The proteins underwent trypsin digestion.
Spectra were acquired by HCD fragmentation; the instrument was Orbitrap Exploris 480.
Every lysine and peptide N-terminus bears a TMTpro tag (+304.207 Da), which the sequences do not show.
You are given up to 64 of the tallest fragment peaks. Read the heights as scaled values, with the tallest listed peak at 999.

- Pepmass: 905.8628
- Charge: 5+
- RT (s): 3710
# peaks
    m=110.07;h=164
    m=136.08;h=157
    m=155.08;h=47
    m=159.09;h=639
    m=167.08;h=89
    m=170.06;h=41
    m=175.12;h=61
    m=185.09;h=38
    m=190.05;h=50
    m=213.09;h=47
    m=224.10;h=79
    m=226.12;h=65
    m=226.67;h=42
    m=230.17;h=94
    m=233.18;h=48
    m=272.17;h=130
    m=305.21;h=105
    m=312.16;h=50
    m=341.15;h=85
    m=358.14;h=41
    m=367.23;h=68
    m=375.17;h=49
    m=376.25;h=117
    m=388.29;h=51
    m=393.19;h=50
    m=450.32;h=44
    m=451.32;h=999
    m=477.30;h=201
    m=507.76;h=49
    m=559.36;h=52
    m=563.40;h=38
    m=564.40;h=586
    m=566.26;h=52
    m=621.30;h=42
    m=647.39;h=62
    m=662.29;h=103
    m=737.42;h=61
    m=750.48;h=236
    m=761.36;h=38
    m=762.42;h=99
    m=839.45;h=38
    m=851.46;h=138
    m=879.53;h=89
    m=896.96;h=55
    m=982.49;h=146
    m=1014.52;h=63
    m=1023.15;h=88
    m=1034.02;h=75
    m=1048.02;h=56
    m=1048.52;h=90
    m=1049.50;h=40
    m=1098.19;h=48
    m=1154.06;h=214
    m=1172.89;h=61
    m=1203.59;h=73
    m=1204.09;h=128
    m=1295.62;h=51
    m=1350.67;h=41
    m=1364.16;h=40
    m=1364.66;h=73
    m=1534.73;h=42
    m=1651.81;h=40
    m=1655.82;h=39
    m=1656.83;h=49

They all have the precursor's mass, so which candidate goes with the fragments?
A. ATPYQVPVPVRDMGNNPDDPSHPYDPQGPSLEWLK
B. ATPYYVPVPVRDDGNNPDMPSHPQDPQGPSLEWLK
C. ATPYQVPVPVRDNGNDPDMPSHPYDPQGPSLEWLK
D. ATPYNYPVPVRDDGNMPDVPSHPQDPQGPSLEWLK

D, sequence ATPYNYPVPVRDDGNMPDVPSHPQDPQGPSLEWLK. The b and y ion matches total 9 for A, 13 for B, 11 for C and 19 for D.

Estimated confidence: 0.99
Fragment matches: {"451.32": "y1", "159.09": "imm(W)", "564.40": "y2", "750.48": "y3", "1154.06": "b18++", "477.30": "b2", "110.07": "imm(H)", "136.08": "imm(Y)", "982.49": "b15++", "851.46": "b5", "1204.09": "b19++ isotope", "376.25": "b1", "305.21": "tag ion", "662.29": "int PSHPQD", "1048.52": "b16++ isotope", "167.08": "int PS-H2O", "879.53": "y4", "1023.15": "b25+++", "341.15": "int PQD", "1364.66": "b22++ isotope", "1203.59": "b19++", "367.23": "y3-NH3++", "226.12": "int PQ", "1014.52": "b6", "737.42": "b4", "1048.02": "b16++", "896.96": "b13++", "566.26": "int PQDPQ", "1295.62": "b21++", "312.16": "int PDV", "375.17": "int PYN", "1098.19": "b27+++", "155.08": "int GP", "213.09": "int PD", "1364.16": "b22++", "185.09": "int PS", "839.45": "b12++"}